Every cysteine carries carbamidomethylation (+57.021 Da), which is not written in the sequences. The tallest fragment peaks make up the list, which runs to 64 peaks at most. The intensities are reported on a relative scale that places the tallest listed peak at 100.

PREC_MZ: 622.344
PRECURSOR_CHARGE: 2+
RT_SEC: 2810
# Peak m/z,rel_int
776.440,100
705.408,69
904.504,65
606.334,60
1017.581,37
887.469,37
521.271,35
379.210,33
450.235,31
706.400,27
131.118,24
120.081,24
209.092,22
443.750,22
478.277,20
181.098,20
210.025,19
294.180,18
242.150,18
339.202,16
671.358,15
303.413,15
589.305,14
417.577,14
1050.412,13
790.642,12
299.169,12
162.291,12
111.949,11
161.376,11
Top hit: EPIQAVQVFGR
Probability correct: 99%
Alternative assignments: -
Elemental formula: C56H90N16O16 | Calculated monoisotopic mass: 1242.6721 Da | Matched intensity: 72% | Bond coverage: 7 of 10 | Precursor neutral mass: 1242.673 Da
Peak labels:
m/z 776.44: y7
m/z 705.41: y6
m/z 904.50: y8
m/z 606.33: y5
m/z 1017.58: y9
m/z 887.47: y8-NH3
m/z 521.27: b5-H2O
m/z 379.21: y3
m/z 450.24: b4-H2O
m/z 120.08: immonium F
m/z 209.09: b2-H2O
m/z 478.28: y4
m/z 242.15: internal IQ
m/z 339.20: internal PIQ
m/z 589.31: y5-NH3
m/z 299.17: internal QAV

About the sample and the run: Proteins were subjected to digestion with trypsin. These are HCD spectra acquired on Q Exactive.